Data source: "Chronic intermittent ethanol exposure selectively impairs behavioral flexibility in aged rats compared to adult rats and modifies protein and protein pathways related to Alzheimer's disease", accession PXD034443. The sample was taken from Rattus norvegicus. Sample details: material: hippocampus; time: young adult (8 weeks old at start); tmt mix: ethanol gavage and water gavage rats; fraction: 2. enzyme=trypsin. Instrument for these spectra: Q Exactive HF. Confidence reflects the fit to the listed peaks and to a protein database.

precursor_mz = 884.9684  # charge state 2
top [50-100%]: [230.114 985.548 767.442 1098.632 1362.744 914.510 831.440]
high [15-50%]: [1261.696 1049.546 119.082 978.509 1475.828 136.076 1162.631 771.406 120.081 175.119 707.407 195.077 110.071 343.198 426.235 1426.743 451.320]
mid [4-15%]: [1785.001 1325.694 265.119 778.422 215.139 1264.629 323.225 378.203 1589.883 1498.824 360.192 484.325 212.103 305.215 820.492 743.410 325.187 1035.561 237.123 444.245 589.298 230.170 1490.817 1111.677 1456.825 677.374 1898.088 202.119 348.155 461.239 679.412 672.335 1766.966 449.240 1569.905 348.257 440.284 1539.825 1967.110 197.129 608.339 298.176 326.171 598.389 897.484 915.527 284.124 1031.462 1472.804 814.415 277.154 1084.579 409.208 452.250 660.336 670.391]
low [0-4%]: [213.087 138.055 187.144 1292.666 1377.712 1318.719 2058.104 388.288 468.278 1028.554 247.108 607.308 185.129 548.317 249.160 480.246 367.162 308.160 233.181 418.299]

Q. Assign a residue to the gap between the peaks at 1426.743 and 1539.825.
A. Observed difference: 113.082. Matching residue: leucine or isoleucine (L/I). Residue mass: 113.084.

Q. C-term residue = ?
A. R = arginine.

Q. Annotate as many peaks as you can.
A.
mz,ion
175.119,y1 +R
831.440,y7
978.509,y8 +F
1049.546,y9 +A
1162.631,y10 +L
1325.694,y11 +Y
1426.743,y12 +T
1539.825,y13 +I
230.114,b2 +TQ
343.198,b3 +I
444.245,b4 +T
607.308,b5 +Y
1035.561,b9
484.325,y4-CH4SO
660.336,y5-NH3
670.391,y6-CH4SO
767.442,y7-CH4SO
814.415,y7-NH3
914.510,y8-CH4SO
985.548,y9-CH4SO
1098.632,y10-CH4SO
1261.696,y11-CH4SO
1362.744,y12-CH4SO
1475.828,y13-CH4SO
212.103,b2-H2O
213.087,b2-NH3
325.187,b3-H2O
326.171,b3-NH3
426.235,b4-H2O
589.298,b5-H2O
202.119,a2
284.124,PGE internal
360.192,ITY-H2O internal
378.203,ITY internal
449.240,TYLA internal
120.081,immonium F
136.076,immonium Y

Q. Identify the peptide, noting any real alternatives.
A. TQITYLAFPGEM[Oxidation]LLR
Assignment confidence: very high, 98%

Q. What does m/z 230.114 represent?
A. You are looking at b2 at m/z 230.114, which corresponds to the first 2 residues (TQ), charge 1+.

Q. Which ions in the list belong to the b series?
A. b2, b3, b4, b5 and b9.

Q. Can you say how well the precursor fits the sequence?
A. m/z calculated: 884.9687. Resulting error: -0.4 ppm.